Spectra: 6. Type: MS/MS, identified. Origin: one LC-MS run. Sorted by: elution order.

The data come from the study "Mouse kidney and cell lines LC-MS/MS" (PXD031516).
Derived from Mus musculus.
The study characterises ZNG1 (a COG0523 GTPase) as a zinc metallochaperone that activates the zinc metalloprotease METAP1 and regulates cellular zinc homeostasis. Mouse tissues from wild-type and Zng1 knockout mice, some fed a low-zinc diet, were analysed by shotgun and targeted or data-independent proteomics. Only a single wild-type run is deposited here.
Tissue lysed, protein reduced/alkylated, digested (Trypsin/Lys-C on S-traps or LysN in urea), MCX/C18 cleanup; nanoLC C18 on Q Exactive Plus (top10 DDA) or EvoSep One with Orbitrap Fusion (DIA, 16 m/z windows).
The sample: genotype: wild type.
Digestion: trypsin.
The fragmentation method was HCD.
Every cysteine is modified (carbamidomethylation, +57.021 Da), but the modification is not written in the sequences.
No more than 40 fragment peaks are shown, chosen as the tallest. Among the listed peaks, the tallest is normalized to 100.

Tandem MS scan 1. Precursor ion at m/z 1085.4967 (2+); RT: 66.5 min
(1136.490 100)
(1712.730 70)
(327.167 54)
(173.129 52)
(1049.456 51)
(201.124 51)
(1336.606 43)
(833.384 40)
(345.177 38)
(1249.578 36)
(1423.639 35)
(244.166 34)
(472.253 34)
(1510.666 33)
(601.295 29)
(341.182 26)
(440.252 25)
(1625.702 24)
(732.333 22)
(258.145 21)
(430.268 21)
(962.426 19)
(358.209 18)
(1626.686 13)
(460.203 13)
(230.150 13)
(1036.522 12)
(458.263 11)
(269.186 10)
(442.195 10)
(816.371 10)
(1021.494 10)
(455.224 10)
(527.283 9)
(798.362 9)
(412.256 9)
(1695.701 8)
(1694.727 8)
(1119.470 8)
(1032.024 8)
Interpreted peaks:
mz,ion
244.17,y2
358.21,y3
472.25,y4
601.30,y5
732.33,y6
833.38,y7
962.43,y8
1049.46,y9
1136.49,y10
1249.58,y11
1336.61,y12
1423.64,y13
1510.67,y14
1625.70,y15
1712.73,y16
201.12,b2
345.18,b4
458.26,b5
341.18,y3-NH3
455.22,y4-NH3
1119.47,y10-NH3
1694.73,y16-H2O
1695.70,y16-NH3
327.17,b4-H2O
440.25,b5-H2O
527.28,b6-H2O
816.37,b9-H2O
173.13,a2
430.27,a5
258.15,SGI internal
Likeliest peptide: TVSGISDSSSLSSETMENNPK
Confidence: 0.99
Competing matches: none in contention
Intensity explained: 90%
Order not shown by the fragments: T1-V2, S3-G4, P20-K21

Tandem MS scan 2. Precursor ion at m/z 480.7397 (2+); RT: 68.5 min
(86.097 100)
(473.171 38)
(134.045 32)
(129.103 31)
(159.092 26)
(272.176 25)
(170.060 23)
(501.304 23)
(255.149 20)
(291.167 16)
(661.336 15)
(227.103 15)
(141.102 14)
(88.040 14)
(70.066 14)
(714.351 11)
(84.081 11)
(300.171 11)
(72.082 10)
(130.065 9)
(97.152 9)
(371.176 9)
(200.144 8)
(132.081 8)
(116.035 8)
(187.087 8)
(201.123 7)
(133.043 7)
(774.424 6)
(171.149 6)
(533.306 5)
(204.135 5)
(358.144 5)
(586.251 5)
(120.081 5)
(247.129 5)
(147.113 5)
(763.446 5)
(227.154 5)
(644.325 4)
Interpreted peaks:
mz,ion
134.05,y1
247.13,y2
714.35,b6
116.04,y1-H2O
358.14,PEM internal
473.17,PEMD internal
586.25,PEMDI internal
70.07,imm. P
84.08,imm. K-NH3
86.10,imm. L/I
88.04,imm. D
Likeliest peptide: KLPEMDID
Confidence: 0.90
Competing matches: none in contention
Intensity explained: 42%
Order not shown by the fragments: K1-D6

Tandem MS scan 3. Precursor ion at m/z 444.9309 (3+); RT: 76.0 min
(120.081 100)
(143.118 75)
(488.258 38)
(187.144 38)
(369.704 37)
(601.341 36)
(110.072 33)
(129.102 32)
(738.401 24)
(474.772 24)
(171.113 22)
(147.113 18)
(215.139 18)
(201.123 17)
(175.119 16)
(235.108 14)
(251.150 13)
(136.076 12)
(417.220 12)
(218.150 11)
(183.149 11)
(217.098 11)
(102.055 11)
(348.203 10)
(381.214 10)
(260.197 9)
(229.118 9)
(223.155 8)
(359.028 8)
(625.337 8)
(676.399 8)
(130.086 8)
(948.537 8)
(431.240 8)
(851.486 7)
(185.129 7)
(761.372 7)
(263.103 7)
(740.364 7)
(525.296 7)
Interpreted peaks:
mz,ion
175.12,y1
417.22,y4
488.26,y5
601.34,y6
738.40,y7
369.70,y7^2+
851.49,y8
948.54,y9
474.77,y9^2+
525.30,y10^2+
171.11,b2
143.12,a2
185.13,LA internal
187.14,LT-CO internal
215.14,LT internal
223.16,LH-CO internal
251.15,LH internal
348.20,PLH internal
110.07,imm. H
Likeliest peptide: GLLTPLHLAAGNR
Confidence: 0.99
Competing matches: none in contention
Intensity explained: 57%
Order not shown by the fragments: G1-L2, A10-N12

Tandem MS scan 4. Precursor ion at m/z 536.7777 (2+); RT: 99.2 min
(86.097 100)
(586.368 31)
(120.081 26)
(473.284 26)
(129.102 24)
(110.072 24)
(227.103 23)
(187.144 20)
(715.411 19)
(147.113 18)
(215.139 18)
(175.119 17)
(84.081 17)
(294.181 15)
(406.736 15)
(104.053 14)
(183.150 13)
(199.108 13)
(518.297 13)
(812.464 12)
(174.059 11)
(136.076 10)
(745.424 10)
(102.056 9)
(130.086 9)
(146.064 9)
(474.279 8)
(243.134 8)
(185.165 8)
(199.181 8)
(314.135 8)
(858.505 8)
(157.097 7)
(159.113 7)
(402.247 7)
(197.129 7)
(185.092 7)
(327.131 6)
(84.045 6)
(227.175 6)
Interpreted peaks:
mz,ion
175.12,y1
402.25,y3
473.28,y4
586.37,y5
715.41,y6
812.46,y7
406.74,y7^2+
174.06,b1
146.06,a1
157.10,SP-CO internal
185.09,SP internal
199.11,PE-CO internal
215.14,EI-CO internal
227.10,PE internal
243.13,EI internal
314.14,SPE internal
84.05,imm. E-H2O
86.10,imm. L/I
102.06,imm. E
104.05,imm. M
Likeliest peptide: [Acetyl]-MSPEIALNR
Confidence: 0.99
Competing matches: none in contention
Intensity explained: 58%
Order not shown by the fragments: L7-N8

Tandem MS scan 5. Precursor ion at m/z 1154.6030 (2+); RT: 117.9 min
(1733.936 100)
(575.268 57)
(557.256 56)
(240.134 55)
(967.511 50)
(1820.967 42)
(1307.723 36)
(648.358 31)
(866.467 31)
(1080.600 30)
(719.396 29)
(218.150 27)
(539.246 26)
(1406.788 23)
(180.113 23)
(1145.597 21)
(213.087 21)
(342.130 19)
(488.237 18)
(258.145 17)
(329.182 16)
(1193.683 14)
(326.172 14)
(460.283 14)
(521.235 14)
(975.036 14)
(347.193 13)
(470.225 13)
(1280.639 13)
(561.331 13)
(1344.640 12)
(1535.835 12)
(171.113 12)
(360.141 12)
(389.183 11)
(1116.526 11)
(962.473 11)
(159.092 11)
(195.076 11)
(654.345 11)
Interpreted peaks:
mz,ion
218.15,y2
347.19,y3
561.33,y5
648.36,y6
719.40,y7
866.47,y8
967.51,y9
1080.60,y10
1193.68,y11
1307.72,y12
1406.79,y13
1535.84,y14
1733.94,y16
1820.97,y17
975.04,y18^2+
360.14,b3
488.24,b4
575.27,b5
329.18,y3-H2O
213.09,b2-H2O
342.13,b3-H2O
470.23,b4-H2O
557.26,b5-H2O
1145.60,p-H2O^2+
240.13,EK-H2O internal
258.15,EK internal
654.35,PTEVNL internal
Likeliest peptide: ETEKSPTEVNLLTFASTLEAK
Confidence: 0.99
Competing matches: none in contention
Intensity explained: 81%
Order not shown by the fragments: E1-E3, P6-T7, T17-L18, A20-K21

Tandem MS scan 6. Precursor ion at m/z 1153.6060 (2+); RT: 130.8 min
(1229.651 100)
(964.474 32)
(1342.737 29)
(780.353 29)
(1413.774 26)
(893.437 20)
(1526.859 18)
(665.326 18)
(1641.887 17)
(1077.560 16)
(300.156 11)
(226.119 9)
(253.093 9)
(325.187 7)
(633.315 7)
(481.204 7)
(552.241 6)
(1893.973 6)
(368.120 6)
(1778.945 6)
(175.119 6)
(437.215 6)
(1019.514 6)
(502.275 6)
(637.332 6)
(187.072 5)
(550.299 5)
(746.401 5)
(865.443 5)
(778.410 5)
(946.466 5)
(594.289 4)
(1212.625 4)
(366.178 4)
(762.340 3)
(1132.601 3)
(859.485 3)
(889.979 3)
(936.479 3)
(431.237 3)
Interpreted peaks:
mz,ion
175.12,y1
431.24,y3
502.28,y4
633.32,y5
746.40,y6
859.49,y7
1019.51,y8
1132.60,y9
1229.65,y10
1342.74,y11
1413.77,y12
1526.86,y13
1641.89,y14
1778.95,y15
889.98,y15^2+
1893.97,y16
187.07,b2
300.16,b3
665.33,b6
780.35,b7
893.44,b8
964.47,b9
1077.56,b10
1212.63,y10-NH3
762.34,b7-H2O
946.47,b9-H2O
637.33,a6
865.44,a8
936.48,a9
253.09,DH internal
366.18,LDH internal
368.12,DHD internal
437.22,HDLA internal
481.20,LDHD internal
Likeliest peptide: DALLDHDLALPLCLLMAQQR
Confidence: 0.99
Competing matches: none in contention
Intensity explained: 92%
Order not shown by the fragments: D1-A2